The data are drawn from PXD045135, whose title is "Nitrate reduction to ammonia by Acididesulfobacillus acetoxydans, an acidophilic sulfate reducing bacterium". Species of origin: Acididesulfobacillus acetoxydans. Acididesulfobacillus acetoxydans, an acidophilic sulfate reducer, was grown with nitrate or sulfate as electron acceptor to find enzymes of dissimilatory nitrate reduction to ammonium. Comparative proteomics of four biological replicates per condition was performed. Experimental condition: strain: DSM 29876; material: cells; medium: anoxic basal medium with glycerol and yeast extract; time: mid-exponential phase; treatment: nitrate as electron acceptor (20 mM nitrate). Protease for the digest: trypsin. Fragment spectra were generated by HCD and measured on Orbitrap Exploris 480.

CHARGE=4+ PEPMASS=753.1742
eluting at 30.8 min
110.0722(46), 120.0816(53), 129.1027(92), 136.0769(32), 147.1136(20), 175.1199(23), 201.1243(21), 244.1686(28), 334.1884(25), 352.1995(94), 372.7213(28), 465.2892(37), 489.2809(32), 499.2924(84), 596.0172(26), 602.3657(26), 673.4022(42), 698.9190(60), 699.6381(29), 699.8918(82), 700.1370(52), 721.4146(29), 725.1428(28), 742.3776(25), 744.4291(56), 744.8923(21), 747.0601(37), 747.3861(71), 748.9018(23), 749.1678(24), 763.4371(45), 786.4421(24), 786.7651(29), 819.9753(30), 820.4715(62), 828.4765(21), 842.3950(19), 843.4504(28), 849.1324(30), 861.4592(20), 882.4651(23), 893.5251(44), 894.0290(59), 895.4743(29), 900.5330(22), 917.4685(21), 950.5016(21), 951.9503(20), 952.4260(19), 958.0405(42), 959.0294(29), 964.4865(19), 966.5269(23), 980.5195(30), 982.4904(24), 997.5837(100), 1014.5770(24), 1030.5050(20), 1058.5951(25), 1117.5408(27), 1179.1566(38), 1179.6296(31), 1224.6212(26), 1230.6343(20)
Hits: {"ITHISTGGGASLEFLEGKTLPGVAALKDRA": "confident"}
Elemental formula: C133H221N37O42
Precursor mass error: +12.7 ppm
Backbone bonds with an ion: 18 of 29
Neutral mass: 3008.668 Da
Order not shown by the fragments: I1-T2, S5-T6, G7-A10, G17-T19, G22-V23, K27-A30
Fragment annotation:
  110.0722 immonium H
  120.0816 immonium F
  201.1243 internal IS
  334.1884 b3-H2O
  352.1995 b3
  372.7213 y7 2+
  465.2892 b4
  489.2809 y4
  499.2924 y10 2+
  596.0172 y17 3+
  602.3657 y5
  673.4022 y6
  698.9190 y14 2+
  699.6381 y28 4+
  699.8918 y28 4+ M+1
  700.1370 y28 4+ M+2
  744.4291 y7
  748.9018 prec-NH3 4+
  763.4371 y15 2+
  786.4421 y24 3+
  819.9753 y16 2+
  849.1324 y26 3+
  893.5251 y17 2+
  894.0290 y17 2+ M+1
  895.4743 b10
  900.5330 y9
  950.5016 b19 2+
  958.0405 y18 2+
  964.4865 b11-H2O
  982.4904 b11
  997.5837 y10
  1014.5770 y19 2+
  1179.1566 y24 2+
  1224.6212 b13